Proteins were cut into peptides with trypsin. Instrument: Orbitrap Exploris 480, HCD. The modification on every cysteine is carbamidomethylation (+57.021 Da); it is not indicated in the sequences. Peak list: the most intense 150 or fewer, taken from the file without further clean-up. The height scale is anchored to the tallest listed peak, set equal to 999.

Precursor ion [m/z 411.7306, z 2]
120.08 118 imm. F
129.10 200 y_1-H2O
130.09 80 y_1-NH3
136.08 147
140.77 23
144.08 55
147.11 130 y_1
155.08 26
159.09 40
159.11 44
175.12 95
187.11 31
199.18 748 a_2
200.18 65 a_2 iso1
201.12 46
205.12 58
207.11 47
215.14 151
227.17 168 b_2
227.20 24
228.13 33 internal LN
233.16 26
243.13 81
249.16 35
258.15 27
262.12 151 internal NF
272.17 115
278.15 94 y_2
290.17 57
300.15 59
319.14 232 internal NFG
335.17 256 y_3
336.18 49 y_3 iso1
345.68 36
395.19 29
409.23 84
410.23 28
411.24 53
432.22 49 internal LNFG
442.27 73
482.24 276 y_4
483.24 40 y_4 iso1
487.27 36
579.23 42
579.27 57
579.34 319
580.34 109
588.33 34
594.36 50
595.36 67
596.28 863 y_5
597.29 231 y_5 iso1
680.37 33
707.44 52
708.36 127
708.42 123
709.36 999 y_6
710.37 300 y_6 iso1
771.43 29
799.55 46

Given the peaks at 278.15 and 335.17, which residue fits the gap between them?
Gap 57.02: glycine (G), residue mass 57.02.

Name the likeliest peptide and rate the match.
ILNFGMK (99%)

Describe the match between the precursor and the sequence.
With a calculated m/z of 411.7307, the error comes to -0.4 ppm.

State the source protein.
Alanine--tRNA ligase, cytoplasmic (aars-2, O01541), residues 166 to 172.

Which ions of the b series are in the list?
b2.